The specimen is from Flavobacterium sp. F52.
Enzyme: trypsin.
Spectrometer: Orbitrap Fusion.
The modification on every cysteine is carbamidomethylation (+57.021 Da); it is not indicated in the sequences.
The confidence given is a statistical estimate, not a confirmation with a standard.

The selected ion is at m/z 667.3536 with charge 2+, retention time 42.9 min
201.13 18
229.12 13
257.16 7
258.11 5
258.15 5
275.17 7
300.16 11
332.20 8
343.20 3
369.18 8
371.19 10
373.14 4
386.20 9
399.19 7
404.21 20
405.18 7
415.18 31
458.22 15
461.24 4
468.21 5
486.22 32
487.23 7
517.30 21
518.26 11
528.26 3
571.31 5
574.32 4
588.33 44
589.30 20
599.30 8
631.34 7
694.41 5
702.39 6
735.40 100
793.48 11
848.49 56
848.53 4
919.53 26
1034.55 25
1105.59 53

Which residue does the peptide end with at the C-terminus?
Residue: lysine (K).

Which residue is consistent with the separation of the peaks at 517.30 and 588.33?
Observed 71.03, residue mass 71.04, matched to alanine (A).

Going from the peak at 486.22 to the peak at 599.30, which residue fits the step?
Gap: 113.08 | Match: leucine or isoleucine (L/I) | Residue mass: 113.08

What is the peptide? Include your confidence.
DIADAIFAIEQK
Certainty: confident

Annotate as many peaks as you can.
229.12  b2
257.16  y2-H2O
258.15  y2-NH3
275.17  y2
300.16  b3
332.20  internal-AIF
371.19  internal-IEQ
386.20  y3-H2O
404.21  y3
415.18  b4
458.22  a5
461.24  internal-FAIE
468.21  b5-H2O
486.22  b5
517.30  y4
571.31  y5-NH3
588.33  y5
599.30  b6
735.40  y6
848.49  y7
919.53  y8
1034.55  y9
1105.59  y10

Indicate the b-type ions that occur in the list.
b2, b3, b4, b5 and b6.

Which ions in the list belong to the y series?
y2, y3, y4, y5, y6, y7, y8, y9 and y10.